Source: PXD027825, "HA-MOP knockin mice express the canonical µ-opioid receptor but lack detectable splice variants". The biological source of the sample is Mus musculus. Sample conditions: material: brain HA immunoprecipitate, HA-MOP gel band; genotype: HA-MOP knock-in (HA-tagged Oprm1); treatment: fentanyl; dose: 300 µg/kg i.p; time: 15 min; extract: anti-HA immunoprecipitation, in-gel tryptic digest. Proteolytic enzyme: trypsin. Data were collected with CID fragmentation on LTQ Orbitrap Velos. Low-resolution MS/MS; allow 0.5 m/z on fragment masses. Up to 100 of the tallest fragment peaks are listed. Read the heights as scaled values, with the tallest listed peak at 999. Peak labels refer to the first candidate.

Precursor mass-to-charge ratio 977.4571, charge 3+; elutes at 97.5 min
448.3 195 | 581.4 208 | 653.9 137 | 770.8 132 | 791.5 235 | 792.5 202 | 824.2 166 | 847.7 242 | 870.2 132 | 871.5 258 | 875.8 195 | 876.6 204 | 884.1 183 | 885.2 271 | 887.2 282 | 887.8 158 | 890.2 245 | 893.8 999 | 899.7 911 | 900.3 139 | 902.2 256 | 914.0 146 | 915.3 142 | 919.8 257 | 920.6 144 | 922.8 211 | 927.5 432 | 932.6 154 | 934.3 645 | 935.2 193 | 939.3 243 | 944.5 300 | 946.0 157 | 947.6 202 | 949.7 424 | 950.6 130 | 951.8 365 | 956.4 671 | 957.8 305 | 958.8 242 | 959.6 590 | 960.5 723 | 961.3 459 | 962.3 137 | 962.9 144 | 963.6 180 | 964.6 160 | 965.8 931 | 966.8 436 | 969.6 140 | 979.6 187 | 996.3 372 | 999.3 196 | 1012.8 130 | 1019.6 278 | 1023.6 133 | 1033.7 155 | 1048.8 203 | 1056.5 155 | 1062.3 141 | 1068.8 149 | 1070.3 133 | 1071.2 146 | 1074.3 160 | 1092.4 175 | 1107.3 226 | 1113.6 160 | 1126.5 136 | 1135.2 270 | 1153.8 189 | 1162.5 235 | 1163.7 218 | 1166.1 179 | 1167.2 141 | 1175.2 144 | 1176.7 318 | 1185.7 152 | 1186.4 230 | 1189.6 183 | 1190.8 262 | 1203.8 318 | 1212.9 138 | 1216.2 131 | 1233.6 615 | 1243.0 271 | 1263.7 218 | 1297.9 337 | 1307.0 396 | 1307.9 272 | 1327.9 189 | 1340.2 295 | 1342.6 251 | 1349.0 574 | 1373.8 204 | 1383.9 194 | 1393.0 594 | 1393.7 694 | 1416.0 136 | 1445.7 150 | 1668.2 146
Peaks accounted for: 448.3 -> y4 | 791.5 -> y7 +ETI | 1019.6 -> y9 +VE | 1162.5 -> y10 +E(+14.02) | 1263.7 -> y11 +T | 939.3 -> y16^2+ | 1349.0 -> y23^2+ | 899.7 -> y23^3+ | 885.2 -> b15^2+ | 956.4 -> b16^2+ +E(+14.02) | 1135.2 -> b19^2+ +VEE | 1185.7 -> b20^2+ +T | 1307.0 -> b22^2+ +IE | 1393.0 -> b24^2+ +AT | 1176.7 -> b20-H2O^2+
Candidates, best first:
#1 SFPAYYTSHVQEEQTE(+14.02)VEETIEATK, tentative
#2 SFPAYYTSHVQEEQTEVE(+14.02)ETIEATK, tentative
The doubt is over which residue is modified.
Protein match: Neurofilament light polypeptide (Nefl, P08551)
Protein positions: 439-463